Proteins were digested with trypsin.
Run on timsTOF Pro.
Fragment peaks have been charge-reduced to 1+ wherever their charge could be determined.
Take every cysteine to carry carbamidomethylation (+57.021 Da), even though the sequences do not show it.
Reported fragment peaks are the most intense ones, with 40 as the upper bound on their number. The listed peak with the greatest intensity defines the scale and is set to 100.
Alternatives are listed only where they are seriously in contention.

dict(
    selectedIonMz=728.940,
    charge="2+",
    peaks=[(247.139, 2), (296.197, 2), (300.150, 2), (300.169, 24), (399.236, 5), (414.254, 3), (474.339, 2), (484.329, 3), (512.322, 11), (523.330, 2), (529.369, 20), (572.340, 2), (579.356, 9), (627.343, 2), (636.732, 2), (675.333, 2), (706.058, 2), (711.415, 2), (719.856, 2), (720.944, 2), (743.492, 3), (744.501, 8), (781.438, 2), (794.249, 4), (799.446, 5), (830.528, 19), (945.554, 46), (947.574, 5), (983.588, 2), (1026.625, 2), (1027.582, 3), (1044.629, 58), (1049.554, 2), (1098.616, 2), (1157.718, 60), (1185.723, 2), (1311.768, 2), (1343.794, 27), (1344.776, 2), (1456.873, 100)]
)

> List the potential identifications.
IWLVDSK(hib)GLIVK - 0.90

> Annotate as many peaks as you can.
529.369 [y5]; 743.492 [y6 +K(hib)]; 830.528 [y7 +S]; 945.554 [y8 +D]; 1044.629 [y9 +V]; 1157.718 [y10 +L]; 579.356 [y10(2+)]; 1343.794 [y11 +W]; 300.169 [b2 +IW]; 512.322 [b4 +LV]; 627.343 [b5 +D]; 1098.616 [b9]; 1026.625 [y9-18]; 484.329 [a4]; 1456.873 [precursor]; 399.236 [int(WLV)]

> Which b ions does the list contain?
b2, b4, b5 and b9.

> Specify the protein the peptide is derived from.
NADP-dependent malic enzyme (Me1, P06801), residues 331 to 342.

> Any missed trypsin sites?
The peptide contains none.

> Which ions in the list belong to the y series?
y5, y6, y7, y8, y9, y10 and y11.